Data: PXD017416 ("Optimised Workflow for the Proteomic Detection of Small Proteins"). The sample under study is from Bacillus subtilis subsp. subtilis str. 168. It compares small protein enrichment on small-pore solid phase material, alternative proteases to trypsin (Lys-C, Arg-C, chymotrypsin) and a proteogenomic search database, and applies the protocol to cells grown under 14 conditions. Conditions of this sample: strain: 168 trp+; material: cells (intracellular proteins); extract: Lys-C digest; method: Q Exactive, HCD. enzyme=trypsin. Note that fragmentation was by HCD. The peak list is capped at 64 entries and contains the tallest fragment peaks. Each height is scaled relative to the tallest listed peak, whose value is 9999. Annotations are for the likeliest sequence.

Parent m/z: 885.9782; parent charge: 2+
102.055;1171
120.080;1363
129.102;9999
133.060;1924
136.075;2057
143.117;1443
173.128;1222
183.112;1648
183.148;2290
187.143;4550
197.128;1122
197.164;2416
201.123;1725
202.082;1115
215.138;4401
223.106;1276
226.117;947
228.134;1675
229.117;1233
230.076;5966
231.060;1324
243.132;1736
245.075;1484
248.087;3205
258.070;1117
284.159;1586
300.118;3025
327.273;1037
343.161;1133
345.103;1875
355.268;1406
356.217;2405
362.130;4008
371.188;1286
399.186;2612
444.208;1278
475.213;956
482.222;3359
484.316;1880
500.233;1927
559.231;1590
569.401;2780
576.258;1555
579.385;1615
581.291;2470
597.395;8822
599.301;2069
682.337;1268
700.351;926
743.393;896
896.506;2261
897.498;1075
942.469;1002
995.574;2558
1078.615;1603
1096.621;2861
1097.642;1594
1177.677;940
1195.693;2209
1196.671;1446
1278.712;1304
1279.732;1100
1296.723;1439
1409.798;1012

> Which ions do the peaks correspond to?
{"imm(E)": 102.06, "y1": 133.06, "internal-VT-CO": 173.13, "internal-VT-H2O": 183.11, "internal-TL-CO": 187.14, "internal-TL-H2O": 197.13, "internal-VT": 201.12, "internal-TL": 215.14, "internal-LN": 228.13, "y2-H2O": 230.08, "y2-NH3": 231.06, "internal-LE": 243.13, "y2": 248.09, "internal-PSD": 300.12, "a3": 327.27, "internal-LND": 343.16, "y3-NH3": 345.10, "b3": 355.27, "internal-LLE": 356.22, "y3": 362.13, "internal-PSDV": 399.19, "internal-TLND": 444.21, "y4": 475.21, "b4": 484.32, "internal-PSDVT": 500.23, "y5-NH3": 559.23, "a5": 569.40, "y5": 576.26, "b5-H2O": 579.39, "b5": 597.40, "internal-PSDVTV": 599.30, "b8": 896.51, "b9": 995.57, "b10-H2O": 1078.62, "b10": 1096.62, "b11-H2O": 1177.68, "b11": 1195.69}

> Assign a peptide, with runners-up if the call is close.
KLLEIPSDVTVTLNDN [99%]